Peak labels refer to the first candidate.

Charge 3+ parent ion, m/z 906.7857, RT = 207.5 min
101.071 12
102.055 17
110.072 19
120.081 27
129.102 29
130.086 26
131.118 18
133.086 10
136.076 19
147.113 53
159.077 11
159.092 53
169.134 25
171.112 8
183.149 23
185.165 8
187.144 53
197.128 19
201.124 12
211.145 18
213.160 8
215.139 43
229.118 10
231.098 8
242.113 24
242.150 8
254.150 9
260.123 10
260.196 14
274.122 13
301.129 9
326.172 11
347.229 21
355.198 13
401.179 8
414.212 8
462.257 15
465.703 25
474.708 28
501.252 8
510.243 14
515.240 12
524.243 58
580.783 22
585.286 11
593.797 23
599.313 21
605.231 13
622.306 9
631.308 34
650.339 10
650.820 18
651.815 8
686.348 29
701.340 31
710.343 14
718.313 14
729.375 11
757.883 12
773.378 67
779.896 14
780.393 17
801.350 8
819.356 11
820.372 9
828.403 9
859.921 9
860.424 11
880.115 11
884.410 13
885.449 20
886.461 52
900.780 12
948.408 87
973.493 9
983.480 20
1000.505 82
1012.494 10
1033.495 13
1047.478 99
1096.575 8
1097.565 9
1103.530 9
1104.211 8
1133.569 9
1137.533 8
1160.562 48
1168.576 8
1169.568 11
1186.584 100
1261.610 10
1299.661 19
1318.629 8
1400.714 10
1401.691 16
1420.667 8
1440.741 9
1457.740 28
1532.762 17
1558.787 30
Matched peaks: 147.113 [y1], 260.196 [y2], 347.229 [y3], 462.257 [y4], 599.313 [y5], 686.348 [y6], 773.378 [y7], 886.461 [y8], 1000.505 [y9], 1186.584 [y10], 593.797 [y10++], 1299.661 [y11], 650.339 [y11++], 1400.714 [y12], 1457.740 [y13], 729.375 [y13++], 1558.787 [y14], 779.896 [y14++], 605.231 [b5], 718.313 [b6], 948.408 [b8], 474.708 [b8++], 1047.478 [b9], 524.243 [b9++], 1160.562 [b10], 580.783 [b10++], 1261.610 [b11], 631.308 [b11++], 1318.629 [b12], 710.343 [b13++], 1532.762 [b14], 859.921 [b15++], 973.493 [b17++], 129.102 [y1-H2O], 130.086 [y1-NH3], 983.480 [y9-NH3], 1168.576 [y10-H2O], 1169.568 [y10-NH3], 585.286 [y10-NH3++], 801.350 [b7-H2O], 401.179 [b7-H2O++], 884.410 [b8-CH4SO], 465.703 [b8-H2O++], 515.240 [b9-H2O++], 622.306 [b11-H2O++], 650.820 [b12-H2O++], 701.340 [b13-H2O++], 757.883 [b14-H2O++], 885.449 [parent-CH4SO+++], 900.780 [parent-H2O+++], 159.077 [int TG], 185.165 [int VI-CO], 187.144 [int LT-CO], 197.128 [int LT-H2O], 201.124 [int LS], 213.160 [int VI], 215.139 [int LT], 229.118 [int DL], 231.098 [int TE], 242.113 [int TGT-H2O], 260.123 [int TGT], 301.129 [int WN], 414.212 [int LWN], 102.055 [immonium E], 110.072 [immonium H], 159.092 [immonium W], 780.393 [y14++ M+1], 860.424 [b15++ M+1]
Candidates, best first:
1. ARDM[+15.9949]DLTEVITGTLWNLSSHDSIK - 0.99
Modified residues: oxidation on M4; Monoisotopic mass: 2717.3330 Da; Intensity explained: 81%; Protein match: Catenin delta-1 (CTNND1, O60716); Residues: 463-486; Species: Homo sapiens; Precursor neutral mass: 2717.335 Da; Order not fixed by the main ion series: A1-D5, T7-E8

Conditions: Organism(s): Homo sapiens. Sample details: method: Q Exactive, LC-MS/MS. Digestion enzyme: trypsin. Method used for fragmentation: HCD.